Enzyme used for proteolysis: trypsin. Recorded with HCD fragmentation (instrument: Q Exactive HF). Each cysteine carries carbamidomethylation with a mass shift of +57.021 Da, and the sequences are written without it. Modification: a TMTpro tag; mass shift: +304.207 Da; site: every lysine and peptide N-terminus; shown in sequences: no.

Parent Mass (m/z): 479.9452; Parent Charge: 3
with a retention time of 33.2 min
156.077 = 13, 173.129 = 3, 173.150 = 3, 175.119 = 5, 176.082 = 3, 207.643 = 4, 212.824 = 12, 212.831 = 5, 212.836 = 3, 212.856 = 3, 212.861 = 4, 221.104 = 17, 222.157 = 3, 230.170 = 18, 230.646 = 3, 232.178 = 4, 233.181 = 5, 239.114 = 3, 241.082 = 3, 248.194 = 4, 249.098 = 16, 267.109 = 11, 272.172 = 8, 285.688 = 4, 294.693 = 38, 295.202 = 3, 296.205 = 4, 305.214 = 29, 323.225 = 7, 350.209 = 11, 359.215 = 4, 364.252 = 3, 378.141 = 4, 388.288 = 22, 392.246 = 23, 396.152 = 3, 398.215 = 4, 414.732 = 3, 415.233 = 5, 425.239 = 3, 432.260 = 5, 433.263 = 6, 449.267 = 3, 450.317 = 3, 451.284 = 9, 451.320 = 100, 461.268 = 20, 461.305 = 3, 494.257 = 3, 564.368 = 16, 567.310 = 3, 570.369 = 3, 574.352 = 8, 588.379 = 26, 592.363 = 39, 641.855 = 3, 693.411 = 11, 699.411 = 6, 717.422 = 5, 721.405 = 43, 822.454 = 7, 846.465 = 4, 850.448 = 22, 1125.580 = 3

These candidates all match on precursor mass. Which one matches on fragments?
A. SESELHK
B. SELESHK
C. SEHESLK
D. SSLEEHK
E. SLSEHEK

Candidate D: SSLEEHK.

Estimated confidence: near certain
Peak annotations: 239.114 = internal-EH-CO | 249.098 = internal-EH-H2O | 267.109 = internal-EH | 294.693 = y2++ | 305.214 = cleaved tag | 350.209 = y3-H2O++ | 359.215 = y3++ | 364.252 = a1 | 378.141 = internal-EEH-H2O | 392.246 = b1 | 396.152 = internal-EEH | 414.732 = y4-H2O++ | 451.284 = a2 | 451.320 = y1 | 461.268 = b2-H2O | 494.257 = b6++ | 564.368 = a3 | 570.369 = y2-H2O | 574.352 = b3-H2O | 588.379 = y2 | 592.363 = b3 | 693.411 = a4 | 699.411 = y3-H2O | 717.422 = y3 | 721.405 = b4 | 822.454 = a5 | 846.465 = y4 | 850.448 = b5